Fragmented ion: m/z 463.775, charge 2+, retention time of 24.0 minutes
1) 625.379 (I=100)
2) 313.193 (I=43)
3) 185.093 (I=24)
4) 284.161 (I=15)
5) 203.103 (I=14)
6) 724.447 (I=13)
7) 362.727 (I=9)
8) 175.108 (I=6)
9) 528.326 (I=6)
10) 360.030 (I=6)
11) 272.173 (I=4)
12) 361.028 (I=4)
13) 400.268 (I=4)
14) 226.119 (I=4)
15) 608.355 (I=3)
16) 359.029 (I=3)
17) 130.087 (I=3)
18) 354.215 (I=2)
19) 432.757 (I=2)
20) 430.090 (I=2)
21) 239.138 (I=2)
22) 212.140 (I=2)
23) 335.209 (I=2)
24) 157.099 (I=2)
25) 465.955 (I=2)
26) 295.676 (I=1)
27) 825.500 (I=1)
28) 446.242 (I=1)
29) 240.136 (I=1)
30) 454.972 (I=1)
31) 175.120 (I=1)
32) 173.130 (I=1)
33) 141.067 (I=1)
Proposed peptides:
1. TTVPQKPR - 99%
Modifications: none | Elemental formula: C40H71N13O12 | Bonds covered: 7 of 7 | Protein match: Polymerase delta-interacting protein 3 (POLDIP3, Q9BY77) | Residues: 105-112 | Taxon: Homo sapiens | Precursor neutral mass: 925.535 Da
Fragment matches: {"y(5)": 625.379, "y(5)++": 313.193, "b(2)-H2O": 185.093, "b(3)-H2O": 284.161, "b(2)": 203.103, "y(6)": 724.447, "y(6)++": 362.727, "a(2)": 175.108, "y(4)": 528.326, "y(2)": 272.173, "y(3)": 400.268, "internal PQ": 226.119, "y(5)-NH3": 608.355, "y(6)-NH3++": 354.215, "y(7)": 825.500, "y(1)": 175.120}

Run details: Derived from Homo sapiens. Which fragmentation method? HCD.